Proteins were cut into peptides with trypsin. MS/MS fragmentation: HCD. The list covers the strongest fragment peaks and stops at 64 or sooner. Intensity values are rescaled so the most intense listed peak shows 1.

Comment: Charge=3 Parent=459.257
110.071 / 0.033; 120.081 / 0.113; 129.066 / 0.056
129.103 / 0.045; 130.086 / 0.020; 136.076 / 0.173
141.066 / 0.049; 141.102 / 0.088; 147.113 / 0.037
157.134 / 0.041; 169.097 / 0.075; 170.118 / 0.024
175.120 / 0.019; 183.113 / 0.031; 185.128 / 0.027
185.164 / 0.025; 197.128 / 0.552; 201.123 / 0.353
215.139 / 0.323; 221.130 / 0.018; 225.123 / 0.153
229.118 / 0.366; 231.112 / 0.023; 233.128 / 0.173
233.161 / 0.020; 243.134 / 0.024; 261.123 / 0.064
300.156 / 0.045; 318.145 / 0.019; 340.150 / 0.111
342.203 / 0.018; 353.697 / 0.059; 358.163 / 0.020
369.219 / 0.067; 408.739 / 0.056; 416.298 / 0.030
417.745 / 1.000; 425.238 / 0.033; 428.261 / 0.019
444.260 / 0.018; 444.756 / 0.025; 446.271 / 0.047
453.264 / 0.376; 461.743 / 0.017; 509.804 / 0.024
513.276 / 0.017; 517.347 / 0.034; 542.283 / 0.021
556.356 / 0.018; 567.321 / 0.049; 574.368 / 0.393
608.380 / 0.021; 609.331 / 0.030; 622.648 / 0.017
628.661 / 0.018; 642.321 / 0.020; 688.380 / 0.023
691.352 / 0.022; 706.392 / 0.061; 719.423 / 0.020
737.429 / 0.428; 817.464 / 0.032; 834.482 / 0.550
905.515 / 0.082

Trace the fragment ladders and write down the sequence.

The neutral mass is 1374.749 Da for the 3+ precursor at m/z 459.257.

y ions read from the C-terminal end; the starting point is water plus a proton (19.018):
y1 147.113: +128.095 = K
y3 416.298: +269.185 = maybe L/I + R; order not shown
y4 517.347: +101.049 = T
y5 574.368: +57.021 = G
y6 737.429: +163.061 = Y
y7 834.482: +97.053 = P
y8 905.515: +71.033 = A
The whole peptide (MH+) lies 470.24 above the last y ion, matching a gap (residues unknown)

b ladder from the N-terminus, baseline proton = 1.007:
b2 243.134: +242.127 = maybe E + L/I, or K + N; order not shown
b3 358.163: +115.029 = D
b5 542.283: +184.120 = maybe A + L/I; order not shown

The complement of y 905.515 lies 113.09 from b 358.163: L/I

Reading, N- to C-terminus: (242.127 Da)DLAPYGT(269.185 Da)K (unresolved stretches are given as masses). L stands for leucine or isoleucine, which have the same mass.

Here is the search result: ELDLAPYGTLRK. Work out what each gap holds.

242.127 Da is EL, whose residues add up to 242.127.
269.185 Da is LR, whose residues add up to 269.185.
Whole peptide: calculated 1374.751 Da, measured 1374.749.

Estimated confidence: 0.99
Peak labels:
- y_1, 147.11
- y_3, 416.30
- y_4, 517.35
- y_5, 574.37
- y_6, 737.43
- y_6++, 369.22
- y_7, 834.48
- y_7++, 417.75
- y_8, 905.52
- y_8++, 453.26
- y_9++, 509.80
- y_10++, 567.32
- b_2, 243.13
- b_3, 358.16
- b_5, 542.28
- y_1-H2O, 129.10
- y_1-NH3, 130.09
- y_5-H2O, 556.36
- y_6-H2O, 719.42
- y_7-NH3, 817.46
- y_7-H2O++, 408.74
- y_8-H2O++, 444.26
- b_2-H2O, 225.12
- b_3-H2O, 340.15
- a_2, 215.14
- p++, 688.38
- AP-CO internal, 141.10
- LA-CO internal, 157.13
- AP internal, 169.10
- LA internal, 185.13
- LD-CO internal, 201.12
- LD internal, 229.12
- PY-CO internal, 233.13
- PY internal, 261.12
- DLA internal, 300.16
- PYG internal, 318.15
- LDL internal, 342.20
- GTLR internal, 428.26
- immonium Y, 136.08